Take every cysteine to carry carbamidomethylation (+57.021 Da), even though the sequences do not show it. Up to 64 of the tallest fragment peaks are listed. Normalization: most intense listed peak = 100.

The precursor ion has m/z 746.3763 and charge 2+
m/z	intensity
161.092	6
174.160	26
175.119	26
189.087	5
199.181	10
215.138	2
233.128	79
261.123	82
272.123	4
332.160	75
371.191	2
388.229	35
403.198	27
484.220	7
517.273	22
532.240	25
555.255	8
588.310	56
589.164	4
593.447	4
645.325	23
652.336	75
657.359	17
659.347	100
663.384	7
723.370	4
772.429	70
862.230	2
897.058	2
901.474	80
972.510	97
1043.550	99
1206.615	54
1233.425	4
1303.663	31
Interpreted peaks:
175.119	y1 +R
388.229	y4 +AAA
517.273	y5 +E
588.310	y6 +A
659.347	y7 +A
772.429	y8 +L
901.474	y9 +Q(+0.98)
972.510	y10 +A
1043.550	y11 +A
1206.615	y12 +Y
1303.663	y13 +P
652.336	y13(2+)
189.087	b2 +ST
161.092	a2
233.128	int(PY-CO)
261.123	int(PY)
272.123	int(AAQ(+0.98))
332.160	int(PYA)
403.198	int(PYAA)
532.240	int(PYAAQ(+0.98))
645.325	int(PYAAQ(+0.98)L)
Candidate: STPYAAQ(+0.98)LAAEAAAR, firm
Mods: deamidation on Q7
Cleavages seen: 11 of 14
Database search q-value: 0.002
Precursor neutral mass: 1490.738 Da
Order not fixed by the main ion series: S1-T2

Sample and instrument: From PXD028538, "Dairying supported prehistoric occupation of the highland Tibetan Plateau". Calculus demineralized in EDTA, SP3 protocol (GuHCl, TCEP, CAA, magnetic beads), trypsin digestion, C18 StageTip desalting; nanoACQUITY C18 HSS T3 nanoLC, Q Exactive DDA top-12 HCD, positive mode. Sample conditions: extract: SP3 protein extraction, tryptic peptides. Proteolysis was carried out with trypsin. The peptides were measured on Q Exactive.